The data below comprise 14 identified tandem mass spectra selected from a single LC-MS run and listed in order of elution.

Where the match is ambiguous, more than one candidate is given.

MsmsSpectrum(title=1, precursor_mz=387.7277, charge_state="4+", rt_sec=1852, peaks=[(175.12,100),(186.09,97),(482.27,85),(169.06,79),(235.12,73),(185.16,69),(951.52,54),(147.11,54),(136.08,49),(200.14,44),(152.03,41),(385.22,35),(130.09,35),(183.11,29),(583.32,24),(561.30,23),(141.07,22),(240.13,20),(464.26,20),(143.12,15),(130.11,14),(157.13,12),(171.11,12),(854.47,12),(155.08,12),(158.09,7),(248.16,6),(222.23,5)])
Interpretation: GQVLAKPGTITPHTK
Confidence: 0.99
Share of listed intensity explained: 61% | Neutral mass: 1546.882 Da | Residues whose order the peaks leave open: G1-Q2, V3-K6, G8-I10
Labelled peaks: 147.11 (y1 +K) | 248.16 (y2 +T) | 385.22 (y3 +H) | 482.27 (y4 +P) | 583.32 (y5 +T) | 854.47 (y8 +GTI) | 951.52 (y9 +P) | 186.09 (b2 +GQ) | 130.09 (y1-NH3) | 464.26 (y4-H2O) | 169.06 (b2-NH3) | 158.09 (a2) | 155.08 (PG internal) | 200.14 (AK internal) | 235.12 (PH internal)

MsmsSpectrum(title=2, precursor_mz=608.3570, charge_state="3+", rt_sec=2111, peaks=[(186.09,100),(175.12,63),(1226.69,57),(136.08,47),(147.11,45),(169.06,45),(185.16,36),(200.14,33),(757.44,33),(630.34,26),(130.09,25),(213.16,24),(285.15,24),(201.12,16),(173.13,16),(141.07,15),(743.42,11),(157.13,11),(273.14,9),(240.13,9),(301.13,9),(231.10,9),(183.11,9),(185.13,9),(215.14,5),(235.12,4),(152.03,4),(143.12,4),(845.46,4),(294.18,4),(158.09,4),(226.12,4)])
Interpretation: GQVLAKPGTITPHTKFK
Confidence: 0.90
Share of listed intensity explained: 64% | Neutral mass: 1822.049 Da | Residues whose order the peaks leave open: G1-Q2, L4-K6, P7-T11, P12-K15
Labelled peaks: 147.11 (y1 +K) | 294.18 (y2 +F) | 757.44 (y6) | 1226.69 (y11) | 186.09 (b2 +GQ) | 285.15 (b3 +V) | 130.09 (y1-NH3) | 169.06 (b2-NH3) | 158.09 (a2) | 157.13 (LA-CO internal) | 185.13 (LA internal) | 185.16 (VL-CO internal) | 200.14 (AK internal) | 213.16 (VL internal) | 215.14 (TI internal) | 235.12 (PH internal)

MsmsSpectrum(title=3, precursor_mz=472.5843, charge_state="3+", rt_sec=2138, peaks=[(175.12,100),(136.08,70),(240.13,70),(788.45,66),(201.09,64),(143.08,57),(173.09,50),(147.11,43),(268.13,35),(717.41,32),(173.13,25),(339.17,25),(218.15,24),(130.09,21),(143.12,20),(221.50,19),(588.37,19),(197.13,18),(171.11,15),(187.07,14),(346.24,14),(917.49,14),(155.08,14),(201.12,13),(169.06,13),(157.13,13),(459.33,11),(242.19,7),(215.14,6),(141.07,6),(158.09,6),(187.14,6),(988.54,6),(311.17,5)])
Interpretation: EGVAAAEAEELKAK
Confidence: 0.99
Share of listed intensity explained: 38% | Neutral mass: 1414.731 Da | Residues whose order the peaks leave open: E1-G2, V3-A5
Labelled peaks: 147.11 (y1 +K) | 218.15 (y2 +A) | 346.24 (y3 +K) | 459.33 (y4 +L) | 588.37 (y5 +E) | 717.41 (y6 +E) | 788.45 (y7 +A) | 917.49 (y8 +E) | 988.54 (y9 +A) | 187.07 (b2 +EG) | 130.09 (y1-NH3) | 201.12 (y2-NH3) | 169.06 (b2-H2O) | 268.13 (b3-H2O) | 339.17 (b4-H2O)

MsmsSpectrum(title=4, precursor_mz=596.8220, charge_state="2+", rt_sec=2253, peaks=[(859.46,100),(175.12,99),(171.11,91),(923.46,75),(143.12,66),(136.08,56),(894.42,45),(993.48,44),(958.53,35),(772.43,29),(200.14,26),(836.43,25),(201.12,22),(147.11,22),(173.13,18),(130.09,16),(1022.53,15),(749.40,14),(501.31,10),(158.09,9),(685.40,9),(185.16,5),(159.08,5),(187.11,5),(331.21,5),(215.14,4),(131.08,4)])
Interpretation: VAVSSTM[+15.9949]GLGVR
Confidence: 0.99
Share of listed intensity explained: 69% | Neutral mass: 1191.629 Da | Residues whose order the peaks leave open: V1-A2, T6-M7, G8-L9, G10-V11
Labelled peaks: 175.12 (y1 +R) | 331.21 (y3 +GV) | 501.31 (y5 +GL) | 749.40 (y7 +TM[+15.9949]) | 836.43 (y8 +S) | 923.46 (y9 +S) | 1022.53 (y10 +V) | 171.11 (b2 +VA) | 158.09 (y1-NH3) | 685.40 (y7-CH4SO) | 772.43 (y8-CH4SO) | 859.46 (y9-CH4SO) | 958.53 (y10-CH4SO) | 143.12 (a2) | 187.11 (VS internal)

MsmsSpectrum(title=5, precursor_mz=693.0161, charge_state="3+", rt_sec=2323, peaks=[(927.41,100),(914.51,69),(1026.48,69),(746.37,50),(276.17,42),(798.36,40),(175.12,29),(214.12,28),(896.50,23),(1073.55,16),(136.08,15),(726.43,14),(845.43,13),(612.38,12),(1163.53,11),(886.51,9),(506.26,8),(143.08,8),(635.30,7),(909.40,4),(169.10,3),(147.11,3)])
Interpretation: ARGITINTSHVEYETETR
Confidence: 0.99
Share of listed intensity explained: 79% | Neutral mass: 2076.026 Da | Residues whose order the peaks leave open: A1-I6, T8-S9, T15-E16
Labelled peaks: 175.12 (y1 +R) | 276.17 (y2 +T) | 506.26 (y4 +TE) | 635.30 (y5 +E) | 798.36 (y6 +Y) | 927.41 (y7 +E) | 1026.48 (y8 +V) | 1163.53 (y9 +H) | 612.38 (b6) | 726.43 (b7 +N) | 914.51 (b9 +TS) | 909.40 (y7-H2O) | 896.50 (b9-H2O) | 886.51 (a9) | 136.08 (Imm-Y)

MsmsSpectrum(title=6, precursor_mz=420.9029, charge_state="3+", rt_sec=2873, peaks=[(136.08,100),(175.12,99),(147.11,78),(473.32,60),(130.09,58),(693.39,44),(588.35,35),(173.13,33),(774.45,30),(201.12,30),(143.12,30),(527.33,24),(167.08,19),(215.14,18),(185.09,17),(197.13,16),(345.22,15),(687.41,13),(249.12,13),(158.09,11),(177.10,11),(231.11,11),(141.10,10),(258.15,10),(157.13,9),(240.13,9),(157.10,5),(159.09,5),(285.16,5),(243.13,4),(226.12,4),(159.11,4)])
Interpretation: EFIPSVDKGIR
Confidence: 0.99
Share of listed intensity explained: 33% | Neutral mass: 1259.687 Da | Residues whose order the peaks leave open: E1-P4, G9-I10
Labelled peaks: 175.12 (y1 +R) | 345.22 (y3 +GI) | 473.32 (y4 +K) | 588.35 (y5 +D) | 687.41 (y6 +V) | 774.45 (y7 +S) | 158.09 (y1-NH3) | 249.12 (a2)

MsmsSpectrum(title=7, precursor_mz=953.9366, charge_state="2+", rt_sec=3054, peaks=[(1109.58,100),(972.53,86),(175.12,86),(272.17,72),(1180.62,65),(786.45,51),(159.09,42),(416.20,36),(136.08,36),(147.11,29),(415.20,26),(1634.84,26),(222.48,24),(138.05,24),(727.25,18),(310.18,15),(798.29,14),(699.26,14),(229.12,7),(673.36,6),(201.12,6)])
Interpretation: DTEEDHAHWLEQQLR
Confidence: 0.90
Share of listed intensity explained: 61% | Neutral mass: 1905.859 Da | Residues whose order the peaks leave open: D1-H6, E11-L14
Labelled peaks: 175.12 (y1 +R) | 673.36 (y5) | 786.45 (y6 +L) | 972.53 (y7 +W) | 1109.58 (y8 +H) | 1180.62 (y9 +A) | 727.25 (b6) | 798.29 (b7 +A) | 699.26 (a6) | 159.09 (Imm-W)

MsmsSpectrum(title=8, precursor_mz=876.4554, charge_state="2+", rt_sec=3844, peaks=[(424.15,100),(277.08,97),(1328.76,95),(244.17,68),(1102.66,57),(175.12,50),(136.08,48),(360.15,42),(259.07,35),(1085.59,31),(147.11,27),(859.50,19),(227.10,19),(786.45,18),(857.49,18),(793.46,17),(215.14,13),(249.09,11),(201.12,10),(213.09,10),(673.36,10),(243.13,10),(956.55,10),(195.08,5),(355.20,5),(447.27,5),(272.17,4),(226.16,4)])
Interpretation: M[+15.9949]EFPEPVIHIAVEPK
Confidence: 0.90
Share of listed intensity explained: 72% | Neutral mass: 1750.896 Da | Residues whose order the peaks leave open: M1-E2, P4-E5, P6-I8, H9-E13
Labelled peaks: 147.11 (y1 +K) | 244.17 (y2 +P) | 793.46 (y7) | 1102.66 (y10 +PVI) | 1328.76 (y12 +PE) | 277.08 (b2 +M[+15.9949]E) | 424.15 (b3 +F) | 226.16 (y2-H2O) | 355.20 (y3-H2O) | 213.09 (b2-CH4SO) | 259.07 (b2-H2O) | 360.15 (b3-CH4SO) | 249.09 (a2) | 227.10 (PE internal) | 447.27 (PVIH internal) | 673.36 (PEPVIH internal)

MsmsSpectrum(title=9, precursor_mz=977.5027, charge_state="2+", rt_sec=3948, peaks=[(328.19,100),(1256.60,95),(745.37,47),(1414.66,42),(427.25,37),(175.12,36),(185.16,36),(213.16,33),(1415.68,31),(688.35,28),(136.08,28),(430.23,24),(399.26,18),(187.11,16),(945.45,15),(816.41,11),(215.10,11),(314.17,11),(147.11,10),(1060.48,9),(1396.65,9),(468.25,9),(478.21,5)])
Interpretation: IVDVLGTPVDEAGPIDTDK
Confidence: 0.99
Share of listed intensity explained: 81% | Neutral mass: 1952.991 Da | Residues whose order the peaks leave open: I1-V2, G6-T7, P8-V9, P14-I15, D16-D18
Labelled peaks: 147.11 (y1 +K) | 478.21 (y4 +DTD) | 688.35 (y6 +PI) | 745.37 (y7 +G) | 816.41 (y8 +A) | 945.45 (y9 +E) | 1060.48 (y10 +D) | 1256.60 (y12 +PV) | 1414.66 (y14 +GT) | 213.16 (b2 +IV) | 328.19 (b3 +D) | 427.25 (b4 +V) | 1396.65 (y14-H2O) | 185.16 (a2) | 399.26 (a4) | 187.11 (VD-CO internal) | 215.10 (VD internal) | 314.17 (VDV internal)

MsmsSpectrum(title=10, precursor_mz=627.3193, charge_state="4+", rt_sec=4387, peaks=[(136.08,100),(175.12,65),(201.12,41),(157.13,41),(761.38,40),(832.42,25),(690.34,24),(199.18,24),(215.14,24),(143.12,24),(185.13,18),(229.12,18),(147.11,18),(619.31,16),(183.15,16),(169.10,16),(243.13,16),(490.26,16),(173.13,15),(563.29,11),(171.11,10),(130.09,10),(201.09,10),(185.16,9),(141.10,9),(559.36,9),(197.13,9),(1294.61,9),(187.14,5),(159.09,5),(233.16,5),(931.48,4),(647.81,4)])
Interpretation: YEIHHGIDITDPAIVAAAELSDR
Confidence: 0.90
Share of listed intensity explained: 84% | Neutral mass: 2505.248 Da | Residues whose order the peaks leave open: Y1-D11, P12-I14, L20-D22
Labelled peaks: 175.12 (y1 +R) | 490.26 (y4 +LSD) | 619.31 (y5 +E) | 690.34 (y6 +A) | 761.38 (y7 +A) | 832.42 (y8 +A) | 931.48 (y9 +V) | 1294.61 (b11) | 647.81 (b11(2+)) | 141.10 (PA-CO internal) | 143.12 (GI-CO internal) | 157.13 (AI-CO internal) | 169.10 (PA internal) | 171.11 (GI internal) | 173.13 (LS-CO internal) | 185.13 (AI internal) | 187.14 (IT-CO internal) | 197.13 (IT-H2O internal) | 201.09 (AE internal) | 201.12 (LS internal) | 215.14 (IT internal) | 229.12 (ID internal) | 243.13 (EI internal) | 136.08 (Imm-Y)

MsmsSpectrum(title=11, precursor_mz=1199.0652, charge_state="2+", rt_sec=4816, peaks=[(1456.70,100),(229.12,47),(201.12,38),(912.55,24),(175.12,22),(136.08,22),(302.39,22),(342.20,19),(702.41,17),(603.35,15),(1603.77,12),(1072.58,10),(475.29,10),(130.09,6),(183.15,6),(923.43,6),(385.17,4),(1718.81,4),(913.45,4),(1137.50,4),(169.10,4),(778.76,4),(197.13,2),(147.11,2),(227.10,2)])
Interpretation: DLLSSYDFPGDDC[+57.0215]PIVQGSALK
Confidence: 0.99
Share of listed intensity explained: 82% | Neutral mass: 2396.116 Da | Residues whose order the peaks leave open: D1-L2, S4-Y6, P9-D12, P14-I15, G18-L21
Labelled peaks: 147.11 (y1 +K) | 475.29 (y5) | 603.35 (y6 +Q) | 702.41 (y7 +V) | 912.55 (y9 +PI) | 1072.58 (y10 +C[+57.0215]) | 1456.70 (y14) | 1603.77 (y15 +F) | 1718.81 (y16 +D) | 229.12 (b2 +DL) | 342.20 (b3 +L) | 130.09 (y1-NH3) | 923.43 (b8-H2O) | 201.12 (a2) | 136.08 (Imm-Y)

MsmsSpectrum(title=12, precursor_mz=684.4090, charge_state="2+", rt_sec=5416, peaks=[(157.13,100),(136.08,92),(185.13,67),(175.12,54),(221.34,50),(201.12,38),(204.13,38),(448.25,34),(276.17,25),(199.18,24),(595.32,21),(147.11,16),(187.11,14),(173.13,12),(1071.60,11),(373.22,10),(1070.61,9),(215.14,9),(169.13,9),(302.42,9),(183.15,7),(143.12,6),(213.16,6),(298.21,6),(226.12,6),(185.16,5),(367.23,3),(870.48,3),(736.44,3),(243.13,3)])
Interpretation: ALLSLFKFPFKG
Confidence: 0.99
Share of listed intensity explained: 57% | Neutral mass: 1366.803 Da | Residues whose order the peaks leave open: A1-L2, S4-L5, F6-K7, P9-F10, K11-G12
Labelled peaks: 204.13 (y2 +KG) | 448.25 (y4 +PF) | 595.32 (y5 +F) | 870.48 (y7 +FK) | 1070.61 (y9 +SL) | 185.13 (b2 +AL) | 298.21 (b3 +L) | 187.11 (y2-NH3) | 367.23 (b4-H2O) | 157.13 (a2) | 173.13 (LS-CO internal) | 201.12 (LS internal) | 276.17 (FK internal) | 373.22 (KFP internal) | 1071.60 (y9 iso1)

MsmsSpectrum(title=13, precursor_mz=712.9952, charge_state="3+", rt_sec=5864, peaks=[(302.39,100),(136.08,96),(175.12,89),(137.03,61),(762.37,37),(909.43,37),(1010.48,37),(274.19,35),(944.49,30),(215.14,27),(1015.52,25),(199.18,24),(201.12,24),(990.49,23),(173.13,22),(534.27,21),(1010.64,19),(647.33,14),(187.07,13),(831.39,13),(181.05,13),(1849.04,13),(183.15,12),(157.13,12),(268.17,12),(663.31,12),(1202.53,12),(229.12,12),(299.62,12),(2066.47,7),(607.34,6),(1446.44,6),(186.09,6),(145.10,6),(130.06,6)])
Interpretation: ADM[+15.9949]VDDEELLDLVEMEVR
Confidence: 0.90
Share of listed intensity explained: 26% | Neutral mass: 2135.964 Da | Residues whose order the peaks leave open: A1-D2, M3-L10, D11-L12, M15-E16
Labelled peaks: 175.12 (y1 +R) | 274.19 (y2 +V) | 534.27 (y4 +ME) | 663.31 (y5 +E) | 762.37 (y6 +V) | 990.49 (y8 +DL) | 187.07 (b2 +AD)

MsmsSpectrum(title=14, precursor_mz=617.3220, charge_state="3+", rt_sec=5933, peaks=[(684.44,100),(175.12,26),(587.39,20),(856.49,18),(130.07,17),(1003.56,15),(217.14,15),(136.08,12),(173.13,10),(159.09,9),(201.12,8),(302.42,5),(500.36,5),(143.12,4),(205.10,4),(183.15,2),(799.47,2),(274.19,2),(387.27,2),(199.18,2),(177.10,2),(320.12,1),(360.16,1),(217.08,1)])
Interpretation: MLDTWTVFGDPSLLVR
Confidence: 0.99
Share of listed intensity explained: 85% | Neutral mass: 1848.944 Da | Residues whose order the peaks leave open: M1-D3, T4-V7
Labelled peaks: 175.12 (y1 +R) | 274.19 (y2 +V) | 387.27 (y3 +L) | 500.36 (y4 +L) | 587.39 (y5 +S) | 684.44 (y6 +P) | 799.47 (y7 +D) | 856.49 (y8 +G) | 1003.56 (y9 +F) | 360.16 (b3 +MLD) | 217.14 (a2) | 173.13 (TV-CO internal) | 177.10 (FG-CO internal) | 201.12 (TV internal) | 205.10 (FG internal) | 217.08 (DT internal) | 320.12 (FGD internal) | 159.09 (Imm-W)

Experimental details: The digest was prepared with trypsin. MS instrument: Q Exactive.